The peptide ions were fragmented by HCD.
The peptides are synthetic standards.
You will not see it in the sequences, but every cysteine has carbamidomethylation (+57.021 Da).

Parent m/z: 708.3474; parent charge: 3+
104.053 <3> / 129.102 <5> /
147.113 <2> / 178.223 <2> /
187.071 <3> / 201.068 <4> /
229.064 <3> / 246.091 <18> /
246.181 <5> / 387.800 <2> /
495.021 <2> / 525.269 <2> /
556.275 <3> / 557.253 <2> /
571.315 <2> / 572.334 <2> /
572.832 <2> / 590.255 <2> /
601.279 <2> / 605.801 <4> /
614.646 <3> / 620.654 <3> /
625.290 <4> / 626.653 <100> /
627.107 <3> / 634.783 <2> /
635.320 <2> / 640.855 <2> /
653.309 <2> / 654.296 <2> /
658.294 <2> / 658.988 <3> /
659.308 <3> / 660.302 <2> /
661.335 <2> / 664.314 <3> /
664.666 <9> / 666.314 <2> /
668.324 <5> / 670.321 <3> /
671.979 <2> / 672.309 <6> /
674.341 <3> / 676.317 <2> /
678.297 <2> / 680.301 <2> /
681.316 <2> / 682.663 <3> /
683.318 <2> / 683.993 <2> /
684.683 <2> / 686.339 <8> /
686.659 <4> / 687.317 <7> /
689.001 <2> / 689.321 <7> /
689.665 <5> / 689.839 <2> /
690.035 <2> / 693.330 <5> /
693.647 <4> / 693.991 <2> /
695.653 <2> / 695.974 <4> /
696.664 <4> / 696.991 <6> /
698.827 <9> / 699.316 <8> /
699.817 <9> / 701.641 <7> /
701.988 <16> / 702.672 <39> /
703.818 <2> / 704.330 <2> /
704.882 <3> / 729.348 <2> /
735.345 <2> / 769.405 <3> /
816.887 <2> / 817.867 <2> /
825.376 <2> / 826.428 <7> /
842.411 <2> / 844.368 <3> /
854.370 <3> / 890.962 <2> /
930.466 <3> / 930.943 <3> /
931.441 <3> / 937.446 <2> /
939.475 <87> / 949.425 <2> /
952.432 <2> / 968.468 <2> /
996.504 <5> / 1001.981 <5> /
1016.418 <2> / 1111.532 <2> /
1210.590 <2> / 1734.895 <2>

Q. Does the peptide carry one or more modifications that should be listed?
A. No, there is none to report.

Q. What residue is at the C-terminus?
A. Lysine, K.

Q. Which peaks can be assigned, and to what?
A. 147.11: y1 +K, 246.18: y2 +V, 572.33: y11^2+, 640.86: y12^2+ +H, 704.88: y13^2+ +Q, 769.41: y14^2+ +E, 826.43: y15^2+ +N, 939.48: y17^2+ +PE, 626.65: y17^3+, 996.50: y18^2+ +N, 664.67: y18^3+, 246.09: b2 +MN, 625.29: b10^2+, 129.10: y1-H2O, 930.47: y17-H2O^2+, 229.06: b2-NH3, 702.67: parent-NH3^3+, 104.05: immonium M, 572.83: y11^2+ isotope

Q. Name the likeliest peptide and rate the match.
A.
1) MNPENEQHRLGSGLQGEVK (prob. 0.99)